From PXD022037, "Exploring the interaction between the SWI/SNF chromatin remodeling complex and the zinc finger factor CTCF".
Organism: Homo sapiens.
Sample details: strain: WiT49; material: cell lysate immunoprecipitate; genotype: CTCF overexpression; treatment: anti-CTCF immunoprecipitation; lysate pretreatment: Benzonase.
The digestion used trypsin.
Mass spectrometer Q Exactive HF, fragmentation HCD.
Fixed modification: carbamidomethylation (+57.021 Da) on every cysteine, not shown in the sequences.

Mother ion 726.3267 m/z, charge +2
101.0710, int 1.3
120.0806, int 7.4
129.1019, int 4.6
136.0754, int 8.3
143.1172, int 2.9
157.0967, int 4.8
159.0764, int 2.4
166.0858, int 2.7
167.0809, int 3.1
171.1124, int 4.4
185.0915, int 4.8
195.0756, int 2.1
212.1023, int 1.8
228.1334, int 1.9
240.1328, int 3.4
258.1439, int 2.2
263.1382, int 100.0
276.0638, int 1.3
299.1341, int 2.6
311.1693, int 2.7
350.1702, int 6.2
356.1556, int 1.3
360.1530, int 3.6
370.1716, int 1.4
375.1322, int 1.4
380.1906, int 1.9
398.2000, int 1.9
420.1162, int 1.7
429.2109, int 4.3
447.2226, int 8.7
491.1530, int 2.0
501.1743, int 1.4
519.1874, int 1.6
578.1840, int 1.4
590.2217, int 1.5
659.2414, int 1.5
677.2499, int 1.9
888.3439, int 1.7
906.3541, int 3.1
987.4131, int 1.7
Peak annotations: 120.0806 imm F, 143.1172 a2, 157.0967 internal PS-CO, 159.0764 internal AS, 166.0858 y1, 167.0809 internal PS-H2O, 171.1124 b2, 185.0915 internal PS, 240.1328 b3-H2O, 258.1439 b3, 263.1382 y2, 276.0638 internal CD, 311.1693 b4-H2O, 350.1702 y3, 375.1322 internal CDV, 398.2000 b5-H2O, 420.1162 internal GSCD, 429.2109 y4-H2O, 447.2226 y4, 888.3439 b10-H2O, 906.3541 b10, 987.4131 b11-H2O
Proposed peptide: VASASAGSCDVPSPF
Confidence: 99%
PTMs: only the fixed ones
Calculated monoisotopic mass: 1450.6398 Da
Error: -0.7 ppm
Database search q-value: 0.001
From protein: Drebrin (DBN1, Q16643)
Protein's organism: Homo sapiens
Order taken from the database: V1-A2, A4-D10